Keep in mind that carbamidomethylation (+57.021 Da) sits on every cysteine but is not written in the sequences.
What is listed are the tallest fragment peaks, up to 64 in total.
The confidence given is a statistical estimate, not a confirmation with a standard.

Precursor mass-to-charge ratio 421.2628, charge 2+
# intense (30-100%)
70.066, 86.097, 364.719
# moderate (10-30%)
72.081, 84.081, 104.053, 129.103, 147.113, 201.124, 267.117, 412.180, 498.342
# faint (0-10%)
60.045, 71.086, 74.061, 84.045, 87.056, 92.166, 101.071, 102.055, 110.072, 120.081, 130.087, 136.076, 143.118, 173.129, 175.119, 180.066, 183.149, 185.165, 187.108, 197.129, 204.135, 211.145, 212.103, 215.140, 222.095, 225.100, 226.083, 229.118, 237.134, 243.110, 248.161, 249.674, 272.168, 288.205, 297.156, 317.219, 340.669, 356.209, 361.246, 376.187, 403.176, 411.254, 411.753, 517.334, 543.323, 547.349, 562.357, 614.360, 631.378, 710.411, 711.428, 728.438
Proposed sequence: LPNTVLGK (99%)
Modified residues: none
Chemical formula: C38H68N10O11
Calculated monoisotopic mass: 840.5069 Da
Precursor mass error: +4.9 ppm
Intensity explained: 57%
Backbone bonds with an ion: 6 of 7
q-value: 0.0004
From protein: EH domain-containing protein 1 (Ehd1, Q9WVK4)
Protein positions: 476-483
Taxon: Mus musculus
Residues the ladder does not order: T4-V5
Peak labels: 147.11 = y1 | 204.14 = y2 | 317.22 = y3 | 517.33 = y5 | 631.38 = y6 | 728.44 = y7 | 364.72 = y7²⁺ | 211.15 = b2 | 129.10 = y1-H2O | 130.09 = y1-NH3 | 187.11 = y2-NH3 | 356.21 = y7-NH3²⁺ | 183.15 = a2 | 173.13 = internal-TV-CO | 201.12 = internal-TV | 212.10 = internal-PN | 70.07 = imm. P | 72.08 = imm. V | 74.06 = imm. T | 84.08 = imm. K-NH3 | 86.10 = imm. L/I | 87.06 = imm. N

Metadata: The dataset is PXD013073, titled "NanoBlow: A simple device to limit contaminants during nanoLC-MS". Species of origin: Mus musculus. Sample details: material: brain tryptic digest; dose: 100 ng peptide injected. Enzyme: trypsin. MS/MS on Q Exactive, fragmentation by HCD.